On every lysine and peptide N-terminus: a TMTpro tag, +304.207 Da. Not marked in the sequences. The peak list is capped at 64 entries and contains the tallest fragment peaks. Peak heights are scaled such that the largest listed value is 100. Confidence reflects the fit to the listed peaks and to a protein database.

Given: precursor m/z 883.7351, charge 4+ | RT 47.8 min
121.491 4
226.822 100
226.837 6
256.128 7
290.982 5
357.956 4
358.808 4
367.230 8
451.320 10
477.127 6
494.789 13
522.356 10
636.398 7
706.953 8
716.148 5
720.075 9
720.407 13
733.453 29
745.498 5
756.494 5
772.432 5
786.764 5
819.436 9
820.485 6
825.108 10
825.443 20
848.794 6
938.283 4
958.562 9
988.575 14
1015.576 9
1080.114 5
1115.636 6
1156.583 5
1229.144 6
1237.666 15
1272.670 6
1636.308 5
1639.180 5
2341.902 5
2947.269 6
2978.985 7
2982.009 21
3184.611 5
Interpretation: KKQDVMTGDNQAEDAPASPNAK (99%)
Share of listed intensity explained: 45%
Protein: Uncharacterized protein (Bd1829, Q6MM19)
Residues: 104-125
Protein's organism: Bdellovibrio bacteriovorus
Precursor neutral mass: 3530.911 Da
Order not shown by the fragments: K1-D4, M6-D9, A12-E13, P16-A17
Ions assigned: 256.128 int. PAS, 367.230 y4(2+), 451.320 y1, 494.789 y7(2+), 522.356 y2, 636.398 y3, 706.953 b4(2+), 720.075 b11(3+), 720.407 b11(3+) iso1, 733.453 y4, 756.494 b5(2+), 786.764 b13(3+), 820.485 y5, 825.108 b14(3+), 825.443 b14(3+) iso1, 848.794 b15(3+), 958.562 b9(2+), 988.575 y7, 1015.576 b10(2+), 1272.670 b15(2+)

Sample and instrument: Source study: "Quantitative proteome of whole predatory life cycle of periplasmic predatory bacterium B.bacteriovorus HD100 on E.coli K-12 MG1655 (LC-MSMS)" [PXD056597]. Origin (species): Bdellovibrio bacteriovorus HD100. Experimental condition: strain: HD100 and K-12 MG1655; material: cell pellet; genotype: wild type; medium: Ca/HEPES buffer. enzyme=trypsin. Data were collected on Orbitrap Fusion Lumos.